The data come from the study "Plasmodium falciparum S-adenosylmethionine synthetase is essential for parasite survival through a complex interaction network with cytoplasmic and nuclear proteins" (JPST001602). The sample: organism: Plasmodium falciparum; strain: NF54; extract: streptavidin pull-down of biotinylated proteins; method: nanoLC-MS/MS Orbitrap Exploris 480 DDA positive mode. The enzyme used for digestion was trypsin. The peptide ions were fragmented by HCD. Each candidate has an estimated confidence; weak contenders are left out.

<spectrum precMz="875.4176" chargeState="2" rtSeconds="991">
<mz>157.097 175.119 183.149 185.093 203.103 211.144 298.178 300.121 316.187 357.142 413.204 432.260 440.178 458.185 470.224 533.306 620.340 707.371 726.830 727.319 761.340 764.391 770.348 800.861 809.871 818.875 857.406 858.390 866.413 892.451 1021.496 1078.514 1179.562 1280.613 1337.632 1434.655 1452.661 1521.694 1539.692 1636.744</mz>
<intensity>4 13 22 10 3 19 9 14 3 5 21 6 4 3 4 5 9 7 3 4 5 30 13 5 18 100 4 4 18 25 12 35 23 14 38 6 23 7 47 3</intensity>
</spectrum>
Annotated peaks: PS-CO internal (157.097); y1 (175.119); a2 (183.149); PS internal (185.093); TT internal (203.103); b2 (211.144); b3 (298.178); PSN[Deamidated] internal (300.121); PSN[Deamidated]G internal (357.142); b4 (413.204); y4 (432.260); PSN[Deamidated]GT internal (458.185); b5 (470.224); y5 (533.306); y6 (620.340); y7 (707.371); y15(2+) (726.830); y16-H2O(2+) (761.340); y8 (764.391); y16(2+) (770.348); y17-H2O(2+) (809.871); y17(2+) (818.875); b9 (858.390); parent-H2O(2+) (866.413); y9 (892.451); y10 (1021.496); y11 (1078.514); y12 (1179.562); y13 (1280.613); y14 (1337.632); y15-H2O (1434.655); y15 (1452.661); y16 (1539.692); y17 (1636.744)
Peptide call: LPSN[Deamidated]GTTGEQGSSTGTVR [secure]
Mass error: +1.7 ppm | Matched intensity: 95% | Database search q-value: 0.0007